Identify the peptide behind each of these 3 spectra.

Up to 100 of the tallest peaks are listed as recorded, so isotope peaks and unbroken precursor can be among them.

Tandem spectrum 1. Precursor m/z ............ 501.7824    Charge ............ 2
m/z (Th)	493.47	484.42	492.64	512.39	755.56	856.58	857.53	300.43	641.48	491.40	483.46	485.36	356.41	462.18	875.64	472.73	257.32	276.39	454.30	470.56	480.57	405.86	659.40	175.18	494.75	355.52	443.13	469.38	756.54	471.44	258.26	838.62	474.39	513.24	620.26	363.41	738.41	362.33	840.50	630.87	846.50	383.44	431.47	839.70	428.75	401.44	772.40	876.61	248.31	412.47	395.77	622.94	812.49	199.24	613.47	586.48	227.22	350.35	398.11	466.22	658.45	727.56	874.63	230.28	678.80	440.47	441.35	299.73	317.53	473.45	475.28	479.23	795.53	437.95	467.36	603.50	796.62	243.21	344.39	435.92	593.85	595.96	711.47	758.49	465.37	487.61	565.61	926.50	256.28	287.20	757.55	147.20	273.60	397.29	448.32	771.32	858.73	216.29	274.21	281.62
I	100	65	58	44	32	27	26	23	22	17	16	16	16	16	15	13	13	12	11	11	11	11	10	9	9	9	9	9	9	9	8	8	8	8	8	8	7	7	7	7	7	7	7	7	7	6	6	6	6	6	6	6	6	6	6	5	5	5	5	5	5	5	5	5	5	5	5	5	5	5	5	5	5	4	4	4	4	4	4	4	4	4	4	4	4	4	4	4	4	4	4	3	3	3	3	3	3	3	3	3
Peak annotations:
147.20 → y1+
248.31 → y2+
362.33 → y3+
491.40 → y4+
846.50 → y7+
383.44 → b3+
512.39 → b4+
641.48 → b5+
755.56 → b6+
856.58 → b7+
230.28 → y2-H2O+
838.62 → b7-H2O+
355.52 → a3+
484.42 → a4+
492.64 → precursor-H2O++
513.24 → b4+ isotope
756.54 → b6+ isotope
Suggested sequence: RLLEENTK (confidence 98%)
Molecular formula: C42H75N13O15
Bond coverage: 6 of 7

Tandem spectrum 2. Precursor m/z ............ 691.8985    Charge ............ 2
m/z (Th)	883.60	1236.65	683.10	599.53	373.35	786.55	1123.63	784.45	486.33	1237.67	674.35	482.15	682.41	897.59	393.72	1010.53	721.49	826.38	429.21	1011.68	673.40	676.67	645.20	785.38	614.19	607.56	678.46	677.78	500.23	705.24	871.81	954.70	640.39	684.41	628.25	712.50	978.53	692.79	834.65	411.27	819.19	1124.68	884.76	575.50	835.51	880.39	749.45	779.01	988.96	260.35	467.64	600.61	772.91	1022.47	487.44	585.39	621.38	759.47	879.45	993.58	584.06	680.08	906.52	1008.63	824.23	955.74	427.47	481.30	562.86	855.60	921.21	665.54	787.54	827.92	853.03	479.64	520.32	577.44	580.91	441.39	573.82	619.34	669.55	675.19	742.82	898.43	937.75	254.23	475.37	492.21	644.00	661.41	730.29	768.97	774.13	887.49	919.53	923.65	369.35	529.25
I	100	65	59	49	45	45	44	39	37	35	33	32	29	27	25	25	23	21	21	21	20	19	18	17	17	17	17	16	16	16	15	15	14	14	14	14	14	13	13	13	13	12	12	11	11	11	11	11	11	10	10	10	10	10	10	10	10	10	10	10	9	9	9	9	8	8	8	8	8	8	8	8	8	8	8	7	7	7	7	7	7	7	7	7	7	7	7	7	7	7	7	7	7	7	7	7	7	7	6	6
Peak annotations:
260.35 → y2+
373.35 → y3+
486.33 → y4+
599.53 → y5+
712.50 → y6+
883.60 → y8+
954.70 → y9+
429.21 → b4+
500.23 → b5+
784.45 → b8+
897.59 → b9+
1010.53 → b10+
1123.63 → b11+
1236.65 → b12+
937.75 → y9-NH3+
411.27 → b4-H2O+
482.15 → b5-H2O+
879.45 → b9-H2O+
880.39 → b9-NH3+
993.58 → b10-NH3+
529.25 → a6+
683.10 → precursor-H2O++
487.44 → y4+ isotope
600.61 → y5+ isotope
785.38 → b8+ isotope
884.76 → y8+ isotope
898.43 → b9+ isotope
955.74 → y9+ isotope
1124.68 → b11+ isotope
1237.67 → b12+ isotope
Suggested sequence: (pyro)-QTDTAGNILIIIK (confidence 99%)
Molecular formula: C62H107N15O20
Bond coverage: 8 of 12

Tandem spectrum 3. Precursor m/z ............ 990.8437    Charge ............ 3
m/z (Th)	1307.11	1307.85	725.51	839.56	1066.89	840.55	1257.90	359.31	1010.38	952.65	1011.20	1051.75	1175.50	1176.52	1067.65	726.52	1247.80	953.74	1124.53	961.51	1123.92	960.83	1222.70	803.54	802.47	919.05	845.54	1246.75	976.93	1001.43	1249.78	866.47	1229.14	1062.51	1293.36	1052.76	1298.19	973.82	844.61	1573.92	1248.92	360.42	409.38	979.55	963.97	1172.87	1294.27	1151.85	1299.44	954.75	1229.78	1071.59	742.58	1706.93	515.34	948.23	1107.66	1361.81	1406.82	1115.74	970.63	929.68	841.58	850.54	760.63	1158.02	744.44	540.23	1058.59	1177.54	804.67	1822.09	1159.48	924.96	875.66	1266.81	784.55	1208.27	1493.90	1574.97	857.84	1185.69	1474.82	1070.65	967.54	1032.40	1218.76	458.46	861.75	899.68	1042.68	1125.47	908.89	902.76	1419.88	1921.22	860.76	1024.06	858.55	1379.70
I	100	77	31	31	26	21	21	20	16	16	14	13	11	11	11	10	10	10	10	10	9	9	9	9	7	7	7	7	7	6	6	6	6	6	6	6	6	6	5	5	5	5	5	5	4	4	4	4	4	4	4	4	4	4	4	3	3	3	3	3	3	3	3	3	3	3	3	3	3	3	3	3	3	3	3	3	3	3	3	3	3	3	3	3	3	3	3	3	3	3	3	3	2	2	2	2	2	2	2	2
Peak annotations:
359.31 → y3+
458.46 → y4+
515.34 → y5+
725.51 → y7+
839.56 → y8+
952.65 → y9+
1051.75 → y10+
802.47 → b7+
1062.51 → b9+
1175.50 → b10+
1246.75 → b11+
1361.81 → b12+
960.83 → b18++
1010.38 → b19++
1066.89 → b20++
1123.92 → b21++
1307.11 → b25++
1247.80 → y12-H2O+
744.44 → b14-H2O++
360.42 → y3+ isotope
726.52 → y7+ isotope
840.55 → y8+ isotope
953.74 → y9+ isotope
1052.76 → y10+ isotope
1248.92 → y12-H2O+ isotope
Suggested sequence: ISPIEDM(ox)PYLADGSTVDVVLNPLGVPSR (confidence 99%)
Molecular formula: C131H212N32O44S
Bond coverage: 12 of 27

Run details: Species listed for the study: Bathymodiolus thermophilus and Bathymodiolus azoricus. Conditions of this sample: material: gill tissue. enzyme=trypsin. Expect fragment mass errors of up to 0.5 m/z.